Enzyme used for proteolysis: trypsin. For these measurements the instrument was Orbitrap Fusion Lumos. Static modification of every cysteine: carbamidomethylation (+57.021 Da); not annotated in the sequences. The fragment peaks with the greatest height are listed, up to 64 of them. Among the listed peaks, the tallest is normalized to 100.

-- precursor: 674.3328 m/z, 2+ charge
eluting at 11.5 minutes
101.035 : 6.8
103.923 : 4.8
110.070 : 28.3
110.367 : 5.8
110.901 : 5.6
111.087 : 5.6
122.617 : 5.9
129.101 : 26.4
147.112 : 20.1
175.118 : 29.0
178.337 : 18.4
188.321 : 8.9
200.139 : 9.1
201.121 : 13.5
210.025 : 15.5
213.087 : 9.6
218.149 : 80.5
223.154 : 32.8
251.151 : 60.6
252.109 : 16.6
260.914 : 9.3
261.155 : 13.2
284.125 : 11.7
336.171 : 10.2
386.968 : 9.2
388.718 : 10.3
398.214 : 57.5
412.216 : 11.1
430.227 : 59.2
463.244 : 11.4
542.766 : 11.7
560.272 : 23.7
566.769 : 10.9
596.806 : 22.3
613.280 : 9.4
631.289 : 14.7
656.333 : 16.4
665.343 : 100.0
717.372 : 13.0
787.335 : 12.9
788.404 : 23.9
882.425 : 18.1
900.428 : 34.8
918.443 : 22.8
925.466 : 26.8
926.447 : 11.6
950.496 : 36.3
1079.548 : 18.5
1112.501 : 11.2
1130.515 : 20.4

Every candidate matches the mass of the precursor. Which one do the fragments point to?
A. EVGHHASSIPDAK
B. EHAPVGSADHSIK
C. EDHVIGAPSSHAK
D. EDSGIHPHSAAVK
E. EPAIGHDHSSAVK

Option A: EVGHHASSIPDAK. Matched b and y ions: 11 for A, 1 for B, 3 for C, 1 for D and 1 for E.

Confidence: 0.90
Fragment matches:
110.070  H immonium
129.101  y1-H2O+
147.112  y1+
200.139  y2-H2O+
201.121  a2+
213.087  internal PD
218.149  y2+
412.216  y4-H2O+
430.227  y4+
463.244  y9++
560.272  y11++
613.280  b6-H2O+
631.289  b6+
717.372  y7+
787.335  b8-H2O+
788.404  y8+
900.428  b9-H2O+
918.443  b9+
925.466  y9+
1112.501  b11-H2O+
1130.515  b11+